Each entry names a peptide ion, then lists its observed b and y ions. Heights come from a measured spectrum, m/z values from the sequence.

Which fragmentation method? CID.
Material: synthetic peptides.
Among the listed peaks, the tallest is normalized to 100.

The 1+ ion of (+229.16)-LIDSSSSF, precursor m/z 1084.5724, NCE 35
343.254 19 b1
456.338 19 b2
514.214 1 y5
571.365 100 b3
658.397 17 b4
742.325 1 y7
745.429 19 b5
832.461 17 b6
919.493 18 b7

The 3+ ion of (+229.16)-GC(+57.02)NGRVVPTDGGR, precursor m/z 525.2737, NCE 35
175.119 4 y1
287.192 1 b1
289.162 32 y3
301.648 2 y6²⁺
387.698 12 b5²⁺
404.189 2 y4
437.232 4 b6²⁺
447.222 3 b2
478.767 2 y9²⁺
486.766 6 b7²⁺
505.237 3 y5
507.278 5 y10²⁺
535.292 1 b8²⁺
561.265 2 b3
564.299 2 y11²⁺
585.816 3 b9²⁺
602.289 14 y6
618.287 2 b4
643.330 100 b10²⁺
644.315 15 y12²⁺
671.840 4 b11²⁺
700.351 7 b12²⁺
701.358 11 y7
800.426 4 y8

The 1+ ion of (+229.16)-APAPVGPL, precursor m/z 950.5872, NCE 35
286.176 5 y3
301.207 11 b1
385.245 1 y4
398.260 5 b2
469.297 56 b3
482.297 70 y5
553.334 7 y6
566.350 4 b4
650.387 100 y7
665.418 87 b5
722.440 56 b6
819.493 6 b7

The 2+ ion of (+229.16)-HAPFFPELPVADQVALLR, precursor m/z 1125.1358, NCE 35
367.229 16 b1
401.287 1 y3
438.266 36 b2
472.324 2 y4
535.319 1 b3
541.322 1 y10²⁺
571.393 3 y5
633.348 1 b9²⁺
682.387 12 b4
682.882 2 b10²⁺
699.451 30 y6
710.912 2 y13²⁺
718.400 1 b11²⁺
775.914 2 b12²⁺
784.446 5 y14²⁺
814.478 2 y7
829.456 30 b5
839.943 4 b13²⁺
885.515 3 y8
889.477 5 b14²⁺
906.506 3 y16²⁺
924.996 3 b15²⁺
926.509 1 b6
942.025 5 y17²⁺
981.538 3 b16²⁺
984.584 2 y9
1038.080 3 b17²⁺
1055.551 8 b7
1081.636 23 y10
1168.635 10 b8
1194.720 10 y11
1323.763 2 y12
1364.756 2 b10
1420.816 58 y13
1435.794 3 b11
1550.820 25 b12
1567.884 11 y14
1678.879 2 b13
1714.953 3 y15
1777.948 2 b14
1812.005 100 y16
1883.043 18 y17

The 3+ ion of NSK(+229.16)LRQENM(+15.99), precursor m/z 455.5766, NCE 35
166.053 19 y1
202.082 5 b2
280.096 21 y2
336.716 9 b4²⁺
347.153 1 y5²⁺
403.695 4 y6²⁺
409.139 7 y3
414.766 43 b5²⁺
478.796 14 b6²⁺
537.197 7 y4
543.317 69 b7²⁺
559.340 9 b3
582.324 15 y7²⁺
600.338 100 b8²⁺
625.840 2 y8²⁺
693.298 9 y5
806.383 4 y6

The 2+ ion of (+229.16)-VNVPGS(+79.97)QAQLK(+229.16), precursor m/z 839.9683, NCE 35
329.239 22 b1
376.276 44 y1
443.282 41 b2
489.360 25 y2
492.260 1 y6²⁺
520.771 10 y7²⁺
542.350 100 b3
569.297 4 y8²⁺
617.418 11 y3
618.831 2 y9²⁺
639.403 13 b4
675.853 46 y10²⁺
688.456 11 y4
696.424 8 b5
816.514 30 y5
863.423 2 b6
983.512 4 y6
1040.534 37 y7
1062.518 5 b8
1137.587 76 y8
1190.577 8 b9
1236.655 2 y9
1303.661 12 b10
1350.698 5 y10

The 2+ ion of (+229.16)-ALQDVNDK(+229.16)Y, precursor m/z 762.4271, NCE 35
301.207 13 b1
414.291 14 b2
491.756 2 y6²⁺
539.339 100 y2
542.350 15 b3
612.327 3 y8²⁺
654.366 7 y3
657.377 79 b4
671.890 40 b8²⁺
756.445 4 b5
768.409 6 y4
867.477 59 y5
870.488 7 b6
982.504 16 y6
985.515 97 b7
1110.563 11 y7
1223.647 16 y8

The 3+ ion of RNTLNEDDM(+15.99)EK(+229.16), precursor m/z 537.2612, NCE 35
253.163 1 y2²⁺
271.151 5 b2
300.167 1 b5²⁺
326.681 25 y3²⁺
364.688 4 b6²⁺
372.199 5 b3
376.276 100 y1
384.194 29 y4²⁺
422.201 7 b7²⁺
441.707 19 y5²⁺
479.715 28 b8²⁺
485.283 35 b4
505.318 82 y2
506.229 35 y6²⁺
553.233 28 b9²⁺
563.250 23 y7²⁺
599.326 30 b5
617.754 53 b10²⁺
619.792 2 y8²⁺
652.354 10 y3
670.316 10 y9²⁺
728.369 25 b6
767.381 6 y4
843.396 20 b7
882.408 4 y5
958.422 17 b8
1105.458 1 b9

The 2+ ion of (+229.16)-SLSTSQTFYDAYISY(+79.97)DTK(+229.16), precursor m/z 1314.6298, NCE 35
376.276 9 y1
430.286 4 b2
477.323 30 y2
517.318 4 b3
592.350 4 y3
618.366 7 b4
705.398 6 b5
774.347 2 y10²⁺
833.457 13 b6
835.380 8 y4
847.881 2 y11²⁺
898.405 3 y12²⁺
922.412 25 y5
934.504 13 b7
962.434 2 y13²⁺
1005.950 6 y14²⁺
1035.496 17 y6
1056.474 4 y15²⁺
1081.573 21 b8
1099.990 10 y16²⁺
1156.532 5 y17²⁺
1198.559 27 y7
1244.636 30 b9
1269.597 100 y8
1359.663 60 b10
1384.624 20 y9
1430.700 23 b11
1547.687 18 y10
1593.763 23 b12
1694.755 13 y11
1706.848 20 b13
1793.880 5 b14
1795.803 11 y12

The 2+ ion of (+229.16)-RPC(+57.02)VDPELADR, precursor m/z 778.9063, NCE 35
386.271 5 b1
429.229 2 b5²⁺
474.267 8 y4
691.850 7 b10²⁺
700.362 97 y6
857.450 100 b5
1083.545 4 b7
1171.541 6 y10
1382.694 14 b10

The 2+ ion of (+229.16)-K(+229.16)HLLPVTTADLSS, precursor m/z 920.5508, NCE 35
573.892 6 b6²⁺
587.428 4 b1
624.416 4 b7²⁺
674.939 4 b8²⁺
710.458 7 b9²⁺
724.487 4 b2
767.971 100 b10²⁺
824.514 34 b11²⁺
837.571 11 b3
868.030 17 b12²⁺
890.447 10 y9
950.655 35 b4
1003.531 2 y10
1146.776 5 b6
1253.674 2 y12

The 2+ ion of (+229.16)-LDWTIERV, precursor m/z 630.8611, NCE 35
274.187 10 y2
343.254 10 b1
458.281 100 b2
459.738 23 y7²⁺
516.314 3 y4
572.322 67 b7²⁺
644.361 3 b3
745.408 13 b4
803.441 80 y6
858.492 13 b5
918.468 13 y7
987.535 27 b6